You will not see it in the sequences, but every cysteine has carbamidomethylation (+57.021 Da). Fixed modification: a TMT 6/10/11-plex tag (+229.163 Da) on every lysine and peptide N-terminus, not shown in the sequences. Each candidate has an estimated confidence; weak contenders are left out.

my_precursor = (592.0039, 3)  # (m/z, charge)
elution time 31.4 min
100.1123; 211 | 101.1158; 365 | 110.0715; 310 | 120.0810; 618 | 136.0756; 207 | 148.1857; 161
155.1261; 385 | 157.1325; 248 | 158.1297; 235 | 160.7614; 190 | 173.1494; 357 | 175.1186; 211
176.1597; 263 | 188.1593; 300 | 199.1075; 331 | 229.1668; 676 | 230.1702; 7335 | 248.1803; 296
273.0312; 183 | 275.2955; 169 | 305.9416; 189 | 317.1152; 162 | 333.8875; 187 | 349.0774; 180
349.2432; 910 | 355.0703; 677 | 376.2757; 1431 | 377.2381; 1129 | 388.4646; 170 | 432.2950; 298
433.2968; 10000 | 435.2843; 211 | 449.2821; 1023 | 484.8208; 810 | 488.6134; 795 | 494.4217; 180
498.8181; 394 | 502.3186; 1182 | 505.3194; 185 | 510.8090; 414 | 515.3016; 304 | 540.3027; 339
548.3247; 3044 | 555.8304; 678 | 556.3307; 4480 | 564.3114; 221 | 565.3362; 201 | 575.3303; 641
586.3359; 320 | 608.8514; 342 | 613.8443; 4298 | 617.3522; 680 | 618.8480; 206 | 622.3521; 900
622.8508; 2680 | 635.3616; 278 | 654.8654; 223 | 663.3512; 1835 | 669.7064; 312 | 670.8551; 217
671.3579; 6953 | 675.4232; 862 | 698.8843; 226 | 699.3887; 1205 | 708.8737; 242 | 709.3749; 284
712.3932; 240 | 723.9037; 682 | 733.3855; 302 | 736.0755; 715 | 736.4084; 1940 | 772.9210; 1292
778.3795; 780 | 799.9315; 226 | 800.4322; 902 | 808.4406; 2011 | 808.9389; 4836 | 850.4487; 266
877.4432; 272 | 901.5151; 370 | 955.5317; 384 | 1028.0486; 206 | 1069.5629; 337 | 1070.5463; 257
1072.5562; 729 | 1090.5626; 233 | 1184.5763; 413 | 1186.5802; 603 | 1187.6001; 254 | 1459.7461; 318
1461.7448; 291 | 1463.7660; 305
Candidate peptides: {"FYKVDDN(+0.98)GK": 0.99}
Mods: deamidation on N7
Mass error: -1.1 ppm
Backbone bonds with an ion: 8 of 8
Protein: Ubiquitin-ribosomal protein eS31 fusion protein (D7RF65)
Protein positions: 105-113
Neutral mass: 1772.990 Da
Peak annotations:
433.2968,y2
230.1702,cleaved tag
671.3579,b7(2+)
556.3307,b5(2+)
613.8443,b6(2+)
548.3247,y3
663.3512,y4
376.2757,y1
699.3887,y8(2+)
377.2381,b1
449.2821,b3(2+)
349.2432,a1
778.3795,y5
120.0810,immonium F
498.8181,b4(2+)
608.8514,y7-18(2+)
540.3027,b2
877.4432,y6
136.0756,immonium Y

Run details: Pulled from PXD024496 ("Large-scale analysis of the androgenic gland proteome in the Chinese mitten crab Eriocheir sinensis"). Organism: Eriocheir sinensis. Proteome profiling of the androgenic gland of the Chinese mitten crab, part of a genome project that combined multiple omics to study sexual development. Androgenic gland samples from three crabs were analysed with no experimental groups. Sample details: material: androgenic gland. The enzyme used for digestion was trypsin. The fragmentation method was HCD, and the measurements were made on Q Exactive HF.